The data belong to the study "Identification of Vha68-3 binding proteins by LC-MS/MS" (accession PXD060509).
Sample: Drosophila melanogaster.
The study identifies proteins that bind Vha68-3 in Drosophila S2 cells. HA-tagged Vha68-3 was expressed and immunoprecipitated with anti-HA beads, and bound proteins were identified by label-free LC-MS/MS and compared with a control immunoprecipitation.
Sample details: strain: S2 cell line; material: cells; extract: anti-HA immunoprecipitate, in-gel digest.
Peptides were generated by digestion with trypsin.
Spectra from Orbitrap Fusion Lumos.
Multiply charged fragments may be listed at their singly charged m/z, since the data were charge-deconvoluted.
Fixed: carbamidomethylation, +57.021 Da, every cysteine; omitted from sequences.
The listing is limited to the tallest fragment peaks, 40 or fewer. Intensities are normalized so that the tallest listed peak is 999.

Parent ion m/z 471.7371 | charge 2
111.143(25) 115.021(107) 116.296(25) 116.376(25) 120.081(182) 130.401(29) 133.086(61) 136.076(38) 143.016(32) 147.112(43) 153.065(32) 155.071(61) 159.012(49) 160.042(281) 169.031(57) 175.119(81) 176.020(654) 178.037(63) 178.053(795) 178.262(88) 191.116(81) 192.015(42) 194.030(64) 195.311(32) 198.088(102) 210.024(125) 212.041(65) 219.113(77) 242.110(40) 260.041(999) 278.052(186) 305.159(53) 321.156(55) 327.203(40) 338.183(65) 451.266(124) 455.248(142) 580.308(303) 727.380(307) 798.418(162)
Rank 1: GSAFELYR, confident, 99%
PTMs: none | Formula: C43H63N11O13 | Theoretical neutral mass: 941.4607 Da | Precursor mass error: -1.1 ppm | Explained intensity: 24% | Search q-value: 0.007 | Source protein: Polychaetoid, isoform O (pyd, A0A0B4K6Y7) | Neutral mass: 941.460 Da
Ions assigned:
111.143(25)(?) 115.021(107)(?) 116.296(25)(?) 116.376(25)(?) 120.081(182)(immonium F) 130.401(29)(?) 133.086(61)(?) 136.076(38)(immonium Y) 143.016(32)(?) 147.112(43)(?) 153.065(32)(?) 155.071(61)(?) 159.012(49)(?) 160.042(281)(?) 169.031(57)(?) 175.119(81)(y1) 176.020(654)(?) 178.037(63)(?) 178.053(795)(?) 178.262(88)(?) 191.116(81)(?) 192.015(42)(?) 194.030(64)(?) 195.311(32)(?) 198.088(102)(b3-H2O) 210.024(125)(?) 212.041(65)(?) 219.113(77)(?) 242.110(40)(?) 260.041(999)(?) 278.052(186)(?) 305.159(53)(?) 321.156(55)(y2-NH3) 327.203(40)(?) 338.183(65)(y2) 451.266(124)(y3) 455.248(142)(?) 580.308(303)(y4) 727.380(307)(y5) 798.418(162)(y6)